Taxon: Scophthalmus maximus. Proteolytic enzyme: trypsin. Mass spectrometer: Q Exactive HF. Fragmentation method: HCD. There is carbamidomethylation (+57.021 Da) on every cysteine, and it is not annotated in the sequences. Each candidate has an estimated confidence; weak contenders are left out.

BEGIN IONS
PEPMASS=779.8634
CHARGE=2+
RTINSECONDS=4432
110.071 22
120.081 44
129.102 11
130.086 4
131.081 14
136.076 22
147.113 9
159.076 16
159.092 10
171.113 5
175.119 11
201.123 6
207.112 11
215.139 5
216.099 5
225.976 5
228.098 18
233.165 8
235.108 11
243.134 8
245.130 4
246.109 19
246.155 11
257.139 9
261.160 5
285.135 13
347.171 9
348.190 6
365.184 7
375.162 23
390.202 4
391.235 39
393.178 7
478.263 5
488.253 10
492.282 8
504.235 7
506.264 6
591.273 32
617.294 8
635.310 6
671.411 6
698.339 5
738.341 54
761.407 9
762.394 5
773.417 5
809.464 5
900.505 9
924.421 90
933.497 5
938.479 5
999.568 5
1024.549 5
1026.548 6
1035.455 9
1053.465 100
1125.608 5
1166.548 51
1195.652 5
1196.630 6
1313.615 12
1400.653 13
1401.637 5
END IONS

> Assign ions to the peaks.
{"175.119": "y1", "246.155": "y2", "591.273": "y5", "738.341": "y6", "924.421": "y7", "1053.465": "y8", "1166.548": "y9", "1313.615": "y10", "1400.653": "y11", "159.076": "b2", "246.109": "b3", "393.178": "b4", "506.264": "b5", "635.310": "b6", "1035.455": "y8-H2O", "228.098": "b3-H2O", "488.253": "b5-H2O", "617.294": "b6-H2O", "131.081": "a2", "365.184": "a4", "478.263": "a5", "207.112": "SF-CO internal", "215.139": "LE-CO internal", "233.165": "FL-CO internal", "235.108": "SF internal", "243.134": "LE internal", "261.160": "FL internal", "348.190": "SFL internal", "390.202": "FLE internal", "120.081": "immonium F", "159.092": "immonium W"}

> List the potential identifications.
SASFLEWFSEEAR [confident]

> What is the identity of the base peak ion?
m/z 1053.465 is y8: the last 8 residues (EWFSEEAR), charge 1+.

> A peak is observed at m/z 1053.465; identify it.
The annotation at m/z 1053.465 is y8, which stands for the last 8 residues (EWFSEEAR), charge 1+.

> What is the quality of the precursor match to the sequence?
Since the calculated m/z is 779.8623, the error works out to +1.5 ppm.